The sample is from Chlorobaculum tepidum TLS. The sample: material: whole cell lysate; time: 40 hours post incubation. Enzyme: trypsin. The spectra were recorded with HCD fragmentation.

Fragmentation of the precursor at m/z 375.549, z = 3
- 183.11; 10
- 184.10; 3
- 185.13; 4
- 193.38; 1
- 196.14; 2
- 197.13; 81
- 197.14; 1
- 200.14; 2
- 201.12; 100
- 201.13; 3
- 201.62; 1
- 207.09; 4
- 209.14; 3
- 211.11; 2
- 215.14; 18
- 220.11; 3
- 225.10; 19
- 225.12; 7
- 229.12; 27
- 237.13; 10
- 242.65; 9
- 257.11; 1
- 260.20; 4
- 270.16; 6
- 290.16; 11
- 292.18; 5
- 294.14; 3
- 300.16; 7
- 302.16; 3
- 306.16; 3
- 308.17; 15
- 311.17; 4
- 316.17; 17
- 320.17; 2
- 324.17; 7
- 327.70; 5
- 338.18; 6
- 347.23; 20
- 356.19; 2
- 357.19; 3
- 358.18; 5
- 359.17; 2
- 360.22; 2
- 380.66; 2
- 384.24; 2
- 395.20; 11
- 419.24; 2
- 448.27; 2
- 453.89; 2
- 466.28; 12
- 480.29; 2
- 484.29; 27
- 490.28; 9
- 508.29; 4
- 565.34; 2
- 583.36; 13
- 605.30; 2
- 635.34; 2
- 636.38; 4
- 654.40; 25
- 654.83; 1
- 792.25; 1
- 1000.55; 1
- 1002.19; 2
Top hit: EIDLAVHSLK
Estimated probability: 0.99
Modifications: none | Elemental formula: C50H85N13O16 | Theoretical neutral mass: 1123.6237 Da | Share of listed intensity explained: 36% | Backbone bonds with an ion: 6 of 9 | From protein: Porphobilinogen deaminase (hemC, Q8KCJ4) | Residues: 73-82 | Order not shown by the fragments: E1-D3, L9-K10
Explained peaks: 215.14 a2; 225.12 b2-H2O; 242.65 y4++; 260.20 y2; 292.18 y5++; 300.16 internal-DLA; 306.16 internal-VHS-H2O; 308.17 internal-AVH; 320.17 internal-HSL-H2O; 324.17 internal-VHS; 327.70 y6++; 338.18 internal-HSL; 347.23 y3; 384.24 y7++; 395.20 internal-AVHS; 466.28 y4-H2O; 484.29 y4; 565.34 y5-H2O; 583.36 y5; 636.38 y6-H2O; 654.40 y6